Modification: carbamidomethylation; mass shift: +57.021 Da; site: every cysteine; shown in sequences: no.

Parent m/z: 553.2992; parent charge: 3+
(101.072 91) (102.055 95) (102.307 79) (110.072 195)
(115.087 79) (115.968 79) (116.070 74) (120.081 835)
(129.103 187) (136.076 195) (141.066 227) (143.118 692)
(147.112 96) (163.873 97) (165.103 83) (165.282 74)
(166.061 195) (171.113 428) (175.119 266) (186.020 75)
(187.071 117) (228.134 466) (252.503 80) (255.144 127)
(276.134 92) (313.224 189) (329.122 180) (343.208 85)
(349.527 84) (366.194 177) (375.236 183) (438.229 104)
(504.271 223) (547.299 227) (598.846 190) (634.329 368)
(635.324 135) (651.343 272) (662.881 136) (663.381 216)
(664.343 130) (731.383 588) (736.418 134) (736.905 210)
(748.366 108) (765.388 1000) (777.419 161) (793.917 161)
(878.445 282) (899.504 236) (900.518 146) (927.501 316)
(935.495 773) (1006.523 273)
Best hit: ADFQLRPVPSGFAPR
Probability correct: 0.99
Mods: none | Precursor mass error: +1.3 ppm | Backbone bonds with an ion: 10 of 14 | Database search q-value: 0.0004 | Residues the ladder does not order: L5-R6, P7-V8, G11-F12, A13-P14
Peak assignments:
101.072,immonium Q
120.081,immonium F
175.119,y1
187.071,b2
255.144,y2-NH3
276.134,internal GFA
343.208,y3
366.194,b6 2+
504.271,b9-NH3 2+
547.299,y5
598.846,y11 2+
634.329,y6
662.881,y12 2+
663.381,y12 2+ M+1
731.383,b6
736.418,y13 2+
793.917,y14 2+
899.504,a8
927.501,b8

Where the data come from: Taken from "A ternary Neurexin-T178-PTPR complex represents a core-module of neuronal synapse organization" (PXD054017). Species in the dataset: Mus musculus and Rattus norvegicus. The proteins were cleaved with trypsin.